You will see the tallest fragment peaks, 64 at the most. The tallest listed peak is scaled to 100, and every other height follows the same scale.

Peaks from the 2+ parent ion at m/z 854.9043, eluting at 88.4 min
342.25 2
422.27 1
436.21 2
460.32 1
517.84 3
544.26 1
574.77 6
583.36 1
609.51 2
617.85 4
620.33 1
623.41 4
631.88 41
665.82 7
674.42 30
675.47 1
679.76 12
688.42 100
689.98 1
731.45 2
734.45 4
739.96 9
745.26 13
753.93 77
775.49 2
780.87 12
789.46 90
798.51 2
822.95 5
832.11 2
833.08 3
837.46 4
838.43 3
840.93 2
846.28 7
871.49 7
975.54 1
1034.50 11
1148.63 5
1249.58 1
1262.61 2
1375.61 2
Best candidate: (+229.16)-TEC(+57.02)NHYNNIMAL
Chance of being right: 99%
Alternatives: -
PTMs: a TMT 6/10/11-plex tag on the N-terminus and carbamidomethylation on C3
Formula: C69[13C]4H114N19[15N]O23S2
Precursor error: +1.7 ppm
Matched intensity: 71%
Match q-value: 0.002
Order not shown by the fragments: T1-E2
Peak identities:
* 460.32 = b2
* 620.33 = b3
* 734.45 = b4
* 871.49 = b5
* 1034.50 = b6
* 517.84 = b6^2
* 1148.63 = b7
* 574.77 = b7^2
* 1262.61 = b8
* 631.88 = b8^2
* 688.42 = b9^2
* 753.93 = b10^2
* 789.46 = b11^2

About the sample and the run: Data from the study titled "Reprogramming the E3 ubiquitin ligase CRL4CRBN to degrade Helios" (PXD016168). The sample under study is from Homo sapiens. Sample details: run type: fraction series; strain: Jurkat; material: cells; health: T-cell acute lymphoblastic leukemia cell line; time: 4 hours; tmt channels: vehicle (DMSO) x3, ALV1 1 µM, ALV2 1 µM; fraction: 23. The peptides result from digestion with trypsin. The mass spectrometer used was Orbitrap Fusion Lumos, with CID as the fragmentation method. Expect fragment mass errors of up to 0.5 m/z.